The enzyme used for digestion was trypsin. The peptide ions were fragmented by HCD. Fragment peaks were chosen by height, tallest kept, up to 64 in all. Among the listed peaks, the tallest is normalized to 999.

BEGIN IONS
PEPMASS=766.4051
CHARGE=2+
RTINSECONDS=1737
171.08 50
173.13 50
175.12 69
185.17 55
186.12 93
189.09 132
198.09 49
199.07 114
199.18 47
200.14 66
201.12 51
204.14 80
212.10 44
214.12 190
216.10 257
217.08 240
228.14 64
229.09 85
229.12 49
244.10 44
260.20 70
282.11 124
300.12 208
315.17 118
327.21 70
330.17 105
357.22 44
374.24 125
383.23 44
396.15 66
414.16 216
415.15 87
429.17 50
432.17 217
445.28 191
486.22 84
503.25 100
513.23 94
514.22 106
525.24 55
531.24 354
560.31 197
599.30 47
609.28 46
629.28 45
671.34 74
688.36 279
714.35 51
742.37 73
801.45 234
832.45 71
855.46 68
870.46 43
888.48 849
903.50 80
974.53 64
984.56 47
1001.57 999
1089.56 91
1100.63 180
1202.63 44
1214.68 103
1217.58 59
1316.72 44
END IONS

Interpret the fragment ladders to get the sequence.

Precursor: m/z 766.4051; charge: 2+; neutral mass: 1530.796 Da.

y series, read from the C-terminus, starting from water plus a proton (19.018):
y2 260.20: +241.18 = perhaps K + L/I (order unknown)
y3 374.24: +114.04 = N
y4 445.28: +71.04 = A
y5 560.31: +115.03 = D
y6 688.36: +128.05 = Q
y7 801.45: +113.09 = L/I
y8 888.48: +87.03 = S
y9 1001.57: +113.09 = L/I
y10 1100.63: +99.06 = V
y11 1214.68: +114.05 = N
Intact peptide (MH+) less the final y ion: 317.12 = perhaps M + W (order unknown)

b ladder, starting at 1.007 for a proton, read from the N-terminus:
b2 217.08: +216.07 = perhaps D + T, or E + S (order unknown)
b4 432.17: +215.09 = perhaps N + T, or Q + S (order unknown)
b5 531.24: +99.07 = V

The complement of y 1214.68 lies 101.05 from b 217.08: T

Combined: [gap 216.07]TNVLSLQDAN[gap 241.18]. These steps give only the mass of each gap. L = Leu or Ile.

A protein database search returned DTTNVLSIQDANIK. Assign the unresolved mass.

DT accounts for the 216.07 gap (calc. 216.075).
IK accounts for the 241.18 gap (calc. 241.179).
Calculated mass 1530.789 Da; observed 1530.796 Da.

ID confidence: 99%
Ion assignments:
260.20: y2 +IK
374.24: y3 +N
445.28: y4 +A
560.31: y5 +D
688.36: y6 +Q
801.45: y7 +I
888.48: y8 +S
1001.57: y9 +L
1100.63: y10 +V
1214.68: y11 +N
217.08: b2 +DT
432.17: b4 +TN
531.24: b5 +V
357.22: y3-NH3
671.34: y6-NH3
199.07: b2-H2O
300.12: b3-H2O
414.16: b4-H2O
415.15: b4-NH3
513.23: b5-H2O
514.22: b5-NH3
189.09: a2
503.25: a5
173.13: internal-LS-CO
186.12: internal-NV-CO
198.09: internal-TN-H2O
200.14: internal-NI-CO
201.12: internal-LS
214.12: internal-NV
216.10: internal-TN
228.14: internal-NI
244.10: internal-QD
315.17: internal-TNV
327.21: internal-NVL
429.17: internal-QDAN